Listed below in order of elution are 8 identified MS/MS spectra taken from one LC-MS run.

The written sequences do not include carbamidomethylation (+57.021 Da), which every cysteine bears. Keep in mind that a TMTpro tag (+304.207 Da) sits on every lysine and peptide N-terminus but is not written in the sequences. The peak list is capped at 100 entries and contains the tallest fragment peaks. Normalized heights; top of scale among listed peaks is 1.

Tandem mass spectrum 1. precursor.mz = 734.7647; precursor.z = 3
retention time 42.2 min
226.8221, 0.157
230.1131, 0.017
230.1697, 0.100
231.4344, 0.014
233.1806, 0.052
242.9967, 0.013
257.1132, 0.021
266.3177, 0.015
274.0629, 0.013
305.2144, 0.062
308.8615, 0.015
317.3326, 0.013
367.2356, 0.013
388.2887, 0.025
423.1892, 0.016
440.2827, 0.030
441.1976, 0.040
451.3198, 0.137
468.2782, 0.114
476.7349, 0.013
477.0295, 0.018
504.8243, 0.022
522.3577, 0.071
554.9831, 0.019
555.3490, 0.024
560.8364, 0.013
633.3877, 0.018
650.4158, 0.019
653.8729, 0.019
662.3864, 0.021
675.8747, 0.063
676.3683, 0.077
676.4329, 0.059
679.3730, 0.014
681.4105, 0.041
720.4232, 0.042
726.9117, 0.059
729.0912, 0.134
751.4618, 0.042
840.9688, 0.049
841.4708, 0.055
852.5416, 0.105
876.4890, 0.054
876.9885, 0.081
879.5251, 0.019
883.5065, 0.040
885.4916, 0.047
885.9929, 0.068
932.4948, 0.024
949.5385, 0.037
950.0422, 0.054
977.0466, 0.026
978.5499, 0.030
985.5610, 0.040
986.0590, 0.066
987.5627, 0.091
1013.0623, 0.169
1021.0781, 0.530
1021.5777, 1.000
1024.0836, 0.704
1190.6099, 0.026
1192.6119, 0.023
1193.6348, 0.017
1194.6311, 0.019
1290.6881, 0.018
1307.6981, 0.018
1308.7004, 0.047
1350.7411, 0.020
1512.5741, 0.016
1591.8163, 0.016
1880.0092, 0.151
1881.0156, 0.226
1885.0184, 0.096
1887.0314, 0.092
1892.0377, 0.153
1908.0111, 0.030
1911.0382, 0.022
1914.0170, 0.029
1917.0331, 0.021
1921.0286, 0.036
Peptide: KDREWQTQAK
Match probability: 0.90
Close rivals: none in contention
Chemical formula: C79[13C]21H163N21[15N]6O27 | Theoretical neutral mass: 2201.2738 Da | Mass error: -0.7 ppm | Share of listed intensity explained: 17% | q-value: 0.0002 | Measured neutral mass: 2201.272 Da
What each peak is:
- intact tag, 305.21
- y1, 451.32
- b3(2+), 504.82
- y2, 522.36
- b4-NH3(2+), 560.84
- y3-NH3, 633.39
- y3, 650.42
- b5-NH3(2+), 653.87
- b5(2+), 662.39
- y8(2+), 675.87
- precursor-NH3(3+), 729.09
- y4, 751.46
- b8(2+), 840.97
- b8(2+)+i, 841.47
- b2, 852.54
- b9(2+), 876.49
- b9(2+)+i, 876.99
- y5, 879.53
- y7, 1194.63
- y8, 1350.74

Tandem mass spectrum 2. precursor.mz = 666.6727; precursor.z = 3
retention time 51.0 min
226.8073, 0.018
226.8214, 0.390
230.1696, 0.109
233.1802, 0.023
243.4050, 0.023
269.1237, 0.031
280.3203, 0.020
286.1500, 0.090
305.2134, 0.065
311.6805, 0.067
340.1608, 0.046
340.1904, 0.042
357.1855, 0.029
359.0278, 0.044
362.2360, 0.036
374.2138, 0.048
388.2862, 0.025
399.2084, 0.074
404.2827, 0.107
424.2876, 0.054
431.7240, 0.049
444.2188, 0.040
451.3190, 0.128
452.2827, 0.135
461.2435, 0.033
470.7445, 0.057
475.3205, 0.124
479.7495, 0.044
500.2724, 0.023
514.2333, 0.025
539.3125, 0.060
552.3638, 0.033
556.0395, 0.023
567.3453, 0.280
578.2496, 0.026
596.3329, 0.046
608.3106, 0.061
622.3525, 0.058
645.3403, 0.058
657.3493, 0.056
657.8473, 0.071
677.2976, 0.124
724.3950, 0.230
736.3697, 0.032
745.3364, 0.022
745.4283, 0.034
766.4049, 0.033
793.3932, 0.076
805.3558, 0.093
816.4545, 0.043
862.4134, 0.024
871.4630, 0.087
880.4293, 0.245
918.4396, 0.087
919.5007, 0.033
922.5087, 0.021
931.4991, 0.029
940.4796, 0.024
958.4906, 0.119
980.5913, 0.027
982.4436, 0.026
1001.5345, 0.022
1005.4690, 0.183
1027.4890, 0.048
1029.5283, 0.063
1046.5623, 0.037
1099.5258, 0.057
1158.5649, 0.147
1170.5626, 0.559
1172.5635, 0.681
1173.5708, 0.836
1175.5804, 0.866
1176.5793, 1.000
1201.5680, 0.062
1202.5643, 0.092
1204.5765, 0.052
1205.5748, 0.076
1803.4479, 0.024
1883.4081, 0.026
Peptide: GIM[+15.9949]GSNISIQYDSHR
Match probability: 0.90
Close rivals: none in contention
Chemical formula: C78[13C]7H137N23[15N]2O28S | Theoretical neutral mass: 1996.9961 Da | Mass error: +0.1 ppm | Share of listed intensity explained: 11% | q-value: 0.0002 | Measured neutral mass: 1996.996 Da
What each peak is:
- intact tag, 305.21
- b1, 362.24
- y3, 399.21
- b2, 475.32
- y4, 514.23
- b3, 622.35
- precursor-CH4SO(3+), 645.34
- y5, 677.30
- b5, 766.40
- y6, 805.36
- b6-CH4SO, 816.45
- y7, 918.44
- y8, 1005.47
Likely co-fragmented peptide: FSGQFSAQR, 2+, precursor 666.35. Ions: y3 374.21, y4 461.24, b2 539.31, b3 596.33, y5 608.31, b4 724.40, y6 736.37, y7 793.39, b5 871.46, y8 880.43, b6 958.49, b7 1029.53

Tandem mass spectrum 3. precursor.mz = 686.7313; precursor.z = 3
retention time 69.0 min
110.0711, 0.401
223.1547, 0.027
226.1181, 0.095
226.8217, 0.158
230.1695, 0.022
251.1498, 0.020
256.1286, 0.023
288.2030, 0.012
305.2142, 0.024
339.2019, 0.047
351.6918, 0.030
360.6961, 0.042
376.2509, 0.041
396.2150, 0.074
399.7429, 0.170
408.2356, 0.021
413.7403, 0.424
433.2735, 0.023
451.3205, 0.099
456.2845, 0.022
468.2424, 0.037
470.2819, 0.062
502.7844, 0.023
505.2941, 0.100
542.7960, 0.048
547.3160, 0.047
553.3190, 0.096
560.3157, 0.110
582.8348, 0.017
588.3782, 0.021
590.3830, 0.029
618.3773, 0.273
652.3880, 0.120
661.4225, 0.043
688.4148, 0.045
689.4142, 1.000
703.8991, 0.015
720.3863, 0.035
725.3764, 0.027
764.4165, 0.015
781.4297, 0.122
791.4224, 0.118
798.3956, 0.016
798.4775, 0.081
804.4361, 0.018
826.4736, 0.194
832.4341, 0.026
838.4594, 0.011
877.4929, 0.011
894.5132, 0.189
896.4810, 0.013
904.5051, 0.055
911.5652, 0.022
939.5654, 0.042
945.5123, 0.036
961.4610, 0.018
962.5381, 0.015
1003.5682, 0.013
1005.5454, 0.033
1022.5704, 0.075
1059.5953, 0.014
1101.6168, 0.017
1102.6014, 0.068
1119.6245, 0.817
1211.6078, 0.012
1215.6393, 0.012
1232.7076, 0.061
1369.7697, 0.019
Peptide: AELAHLPQLEVGAHLR
Match probability: 0.99
Close rivals: none in contention
Chemical formula: C86[13C]7H153N25[15N]2O25 | Theoretical neutral mass: 2057.1706 Da | Mass error: +0.7 ppm | Share of listed intensity explained: 79% | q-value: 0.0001 | Measured neutral mass: 2057.172 Da
What each peak is:
- H immonium, 110.07
- int HL-CO, 223.15
- int PQ, 226.12
- int HL, 251.15
- y2, 288.20
- intact tag, 305.21
- int LPQ, 339.20
- b1, 376.25
- y3-NH3, 408.24
- b5(2+), 413.74
- int PQLE, 468.24
- b6(2+), 470.28
- y9-H2O(2+), 502.78
- b2, 505.29
- y5, 553.32
- y10(2+), 560.32
- b8(2+), 582.83
- a3, 590.38
- b3, 618.38
- y6, 652.39
- a4, 661.42
- b4, 689.41
- b10(2+), 703.90
- y7, 781.43
- a5, 798.48
- b5, 826.47
- y8-NH3, 877.49
- y8, 894.51
- a6, 911.57
- b6, 939.57
- y9-NH3, 1005.55
- y9, 1022.57
- y10-H2O, 1101.62
- y10-NH3, 1102.60
- y10, 1119.62
- y11, 1232.71
- y12, 1369.77

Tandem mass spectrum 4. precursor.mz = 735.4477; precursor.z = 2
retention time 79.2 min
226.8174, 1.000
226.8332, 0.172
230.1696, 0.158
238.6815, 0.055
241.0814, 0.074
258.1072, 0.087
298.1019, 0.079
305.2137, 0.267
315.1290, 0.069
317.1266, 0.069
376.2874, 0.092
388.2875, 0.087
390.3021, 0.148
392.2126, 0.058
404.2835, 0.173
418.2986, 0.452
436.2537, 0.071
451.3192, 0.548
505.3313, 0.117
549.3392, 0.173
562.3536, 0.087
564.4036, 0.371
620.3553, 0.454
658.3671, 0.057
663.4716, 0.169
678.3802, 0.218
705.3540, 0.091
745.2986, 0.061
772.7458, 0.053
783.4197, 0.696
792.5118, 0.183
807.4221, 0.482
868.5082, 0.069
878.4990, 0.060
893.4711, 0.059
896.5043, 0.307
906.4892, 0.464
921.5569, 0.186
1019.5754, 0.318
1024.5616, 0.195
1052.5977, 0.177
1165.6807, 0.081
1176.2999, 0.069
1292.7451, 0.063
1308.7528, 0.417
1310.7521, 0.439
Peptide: LMEEVLK
Match probability: 0.99
Close rivals: none in contention
Chemical formula: C54[13C]14H118N10[15N]4O18S | Theoretical neutral mass: 1468.8820 Da | Mass error: -0.8 ppm | Share of listed intensity explained: 43% | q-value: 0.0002 | Measured neutral mass: 1468.881 Da
What each peak is:
- intact tag, 305.21
- a1, 390.30
- b1, 418.30
- y1, 451.32
- b2, 549.34
- y2, 564.40
- y3, 663.47
- b3, 678.38
- y4, 792.51
- b4, 807.42
- a5, 878.50
- b5, 906.49
- y5, 921.56
- b6, 1019.58
- y6, 1052.60

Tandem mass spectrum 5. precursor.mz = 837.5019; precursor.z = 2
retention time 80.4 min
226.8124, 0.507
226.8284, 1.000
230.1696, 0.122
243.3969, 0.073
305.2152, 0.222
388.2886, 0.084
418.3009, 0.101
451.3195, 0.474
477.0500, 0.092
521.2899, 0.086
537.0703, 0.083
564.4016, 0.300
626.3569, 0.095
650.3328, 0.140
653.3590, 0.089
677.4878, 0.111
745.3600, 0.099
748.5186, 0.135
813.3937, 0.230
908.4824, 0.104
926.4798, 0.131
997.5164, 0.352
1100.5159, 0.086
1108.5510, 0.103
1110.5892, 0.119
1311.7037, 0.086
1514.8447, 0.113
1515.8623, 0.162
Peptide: SEEYLAILK
Match probability: 0.99
Close rivals: none in contention
Chemical formula: C65[13C]14H130N12[15N]4O22 | Theoretical neutral mass: 1672.9897 Da | Mass error: -0.3 ppm | Share of listed intensity explained: 43% | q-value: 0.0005 | Measured neutral mass: 1672.989 Da
What each peak is:
- intact tag, 305.22
- y1, 451.32
- b2, 521.29
- y2, 564.40
- b3, 650.33
- y3, 677.49
- y4, 748.52
- b4, 813.39
- b5, 926.48
- b6, 997.52
- b7, 1110.59

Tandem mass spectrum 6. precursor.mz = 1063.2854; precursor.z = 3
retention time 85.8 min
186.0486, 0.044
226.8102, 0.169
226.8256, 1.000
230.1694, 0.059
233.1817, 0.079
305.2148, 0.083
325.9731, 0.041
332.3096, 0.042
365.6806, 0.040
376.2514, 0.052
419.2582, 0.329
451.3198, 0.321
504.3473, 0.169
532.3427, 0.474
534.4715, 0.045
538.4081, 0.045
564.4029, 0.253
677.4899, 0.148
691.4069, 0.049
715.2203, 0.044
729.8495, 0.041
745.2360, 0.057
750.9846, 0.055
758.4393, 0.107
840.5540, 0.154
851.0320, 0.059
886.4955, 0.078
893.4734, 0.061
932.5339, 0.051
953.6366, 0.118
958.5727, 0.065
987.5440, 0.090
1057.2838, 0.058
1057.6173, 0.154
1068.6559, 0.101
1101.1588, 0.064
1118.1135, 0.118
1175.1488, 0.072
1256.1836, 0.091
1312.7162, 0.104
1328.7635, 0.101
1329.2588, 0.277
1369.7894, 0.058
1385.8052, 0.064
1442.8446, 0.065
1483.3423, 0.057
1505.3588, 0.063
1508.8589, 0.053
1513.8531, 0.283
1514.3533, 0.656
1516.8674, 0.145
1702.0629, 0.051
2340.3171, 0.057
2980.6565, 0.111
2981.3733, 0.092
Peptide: NLPEGATLTASQAEKDLYLLK
Match probability: 0.99
Close rivals: none in contention
Chemical formula: C125[13C]21H242N28[15N]6O43 | Theoretical neutral mass: 3186.8322 Da | Mass error: +0.7 ppm | Share of listed intensity explained: 49% | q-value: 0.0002 | Measured neutral mass: 3186.834 Da
What each peak is:
- intact tag, 305.21
- b1, 419.26
- y1, 451.32
- a2, 504.35
- b2, 532.34
- y2, 564.40
- y3, 677.49
- y7(2+), 750.98
- b4, 758.44
- y4, 840.55
- y9(2+), 851.03
- b6, 886.50
- y5, 953.64
- y11(2+), 958.57
- b7, 987.54
- precursor-H2O(3+), 1057.28
- precursor-NH3(3+), 1057.62
- y6, 1068.66
- y14(2+), 1101.16
- b16(2+), 1118.11
- b18(2+), 1256.18
- b19(2+), 1312.72
- y19(2+), 1328.76
- y19(2+)+i, 1329.26

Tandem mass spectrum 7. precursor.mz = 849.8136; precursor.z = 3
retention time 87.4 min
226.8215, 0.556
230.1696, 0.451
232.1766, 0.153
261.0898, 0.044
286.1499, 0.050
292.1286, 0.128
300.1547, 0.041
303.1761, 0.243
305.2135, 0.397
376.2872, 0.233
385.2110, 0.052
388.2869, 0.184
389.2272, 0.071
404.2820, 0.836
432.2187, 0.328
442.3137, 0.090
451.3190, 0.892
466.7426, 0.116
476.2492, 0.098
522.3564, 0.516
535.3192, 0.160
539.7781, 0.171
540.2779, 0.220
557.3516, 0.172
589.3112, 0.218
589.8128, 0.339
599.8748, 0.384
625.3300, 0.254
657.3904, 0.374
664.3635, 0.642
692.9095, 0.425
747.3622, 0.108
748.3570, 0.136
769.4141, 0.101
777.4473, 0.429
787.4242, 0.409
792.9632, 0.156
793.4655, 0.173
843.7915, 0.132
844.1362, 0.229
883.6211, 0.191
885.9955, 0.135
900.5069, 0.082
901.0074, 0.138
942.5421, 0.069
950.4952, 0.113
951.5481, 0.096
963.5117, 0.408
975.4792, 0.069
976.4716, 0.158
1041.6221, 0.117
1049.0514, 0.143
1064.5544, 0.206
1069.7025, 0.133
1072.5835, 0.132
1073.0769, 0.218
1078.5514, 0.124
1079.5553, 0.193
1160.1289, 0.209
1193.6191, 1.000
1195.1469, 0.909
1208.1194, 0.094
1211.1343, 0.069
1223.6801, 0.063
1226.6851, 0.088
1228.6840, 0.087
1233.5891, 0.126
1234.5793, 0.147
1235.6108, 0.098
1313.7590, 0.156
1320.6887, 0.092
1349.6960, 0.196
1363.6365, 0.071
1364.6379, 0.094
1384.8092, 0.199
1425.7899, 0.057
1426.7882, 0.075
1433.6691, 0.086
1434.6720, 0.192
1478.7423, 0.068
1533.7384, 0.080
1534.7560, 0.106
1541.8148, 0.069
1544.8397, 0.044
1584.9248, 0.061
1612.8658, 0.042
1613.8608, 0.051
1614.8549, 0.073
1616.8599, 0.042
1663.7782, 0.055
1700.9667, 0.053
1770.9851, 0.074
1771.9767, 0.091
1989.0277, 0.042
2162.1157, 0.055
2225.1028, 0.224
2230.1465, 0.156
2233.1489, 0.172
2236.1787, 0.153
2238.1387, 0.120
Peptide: VMEIADTVADEWKK
Match probability: 0.99
Close rivals: none in contention
Chemical formula: C96[13C]21H190N20[15N]6O33S | Theoretical neutral mass: 2546.4236 Da | Mass error: -1.8 ppm | Share of listed intensity explained: 41% | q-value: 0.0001 | Measured neutral mass: 2546.419 Da
What each peak is:
- int IAD, 300.15
- intact tag, 305.21
- a1, 376.29
- b1, 404.28
- y2(2+), 442.31
- y1, 451.32
- b2, 535.32
- y4(2+), 599.87
- y5(2+), 657.39
- b3, 664.36
- y6(2+), 692.91
- b4, 777.45
- y8(2+), 792.96
- y8(2+)+i, 793.47
- precursor-NH3(3+), 844.14
- y2, 883.62
- y10(2+), 886.00
- y11(2+), 942.54
- b6, 963.51
- b13(2+), 1049.05
- b7, 1064.55
- y3, 1069.70
- y13(2+), 1072.58
- y13(2+)+i, 1073.08
- y5, 1313.76
- b10, 1349.70
- y6, 1384.81
- b11, 1478.74
- y8, 1584.92
- y10, 1770.99
- y10+i, 1771.98

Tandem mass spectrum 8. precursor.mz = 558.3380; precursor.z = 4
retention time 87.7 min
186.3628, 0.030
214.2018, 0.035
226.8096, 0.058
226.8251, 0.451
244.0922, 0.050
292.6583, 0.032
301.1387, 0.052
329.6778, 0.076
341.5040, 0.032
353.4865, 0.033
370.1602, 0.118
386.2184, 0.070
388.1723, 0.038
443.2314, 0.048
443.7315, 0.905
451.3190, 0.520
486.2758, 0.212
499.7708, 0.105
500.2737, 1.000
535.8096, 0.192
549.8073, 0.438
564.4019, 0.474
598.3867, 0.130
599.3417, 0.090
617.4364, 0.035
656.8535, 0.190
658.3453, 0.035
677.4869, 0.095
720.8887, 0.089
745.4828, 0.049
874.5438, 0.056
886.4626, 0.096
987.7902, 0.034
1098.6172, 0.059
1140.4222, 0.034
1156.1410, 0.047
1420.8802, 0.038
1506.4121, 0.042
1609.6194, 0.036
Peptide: THDIDLVVDQLILK
Match probability: 0.99
Close rivals: none in contention
Chemical formula: C89[13C]14H174N20[15N]4O29 | Theoretical neutral mass: 2229.3230 Da | Mass error: -0.0 ppm | Share of listed intensity explained: 68% | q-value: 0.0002 | Measured neutral mass: 2229.323 Da
What each peak is:
- int DQ, 244.09
- b3(2+), 329.68
- b4(2+), 386.22
- b5(2+), 443.73
- y1, 451.32
- b6(2+), 500.27
- b7(2+), 549.81
- y2, 564.40
- b8(2+), 599.34
- b9(2+), 656.85
- b3, 658.35
- y3, 677.49
- b10(2+), 720.89
- b5, 886.46
- b7, 1098.62

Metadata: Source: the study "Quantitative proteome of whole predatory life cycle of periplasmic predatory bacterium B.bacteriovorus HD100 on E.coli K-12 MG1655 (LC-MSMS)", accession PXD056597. Organism(s): Bdellovibrio bacteriovorus HD100. Sample details: strain: HD100 and K-12 MG1655; material: cell pellet; genotype: wild type; medium: Ca/HEPES buffer. Proteolytic enzyme: trypsin. Measurements were performed with Orbitrap Fusion Lumos as the instrument.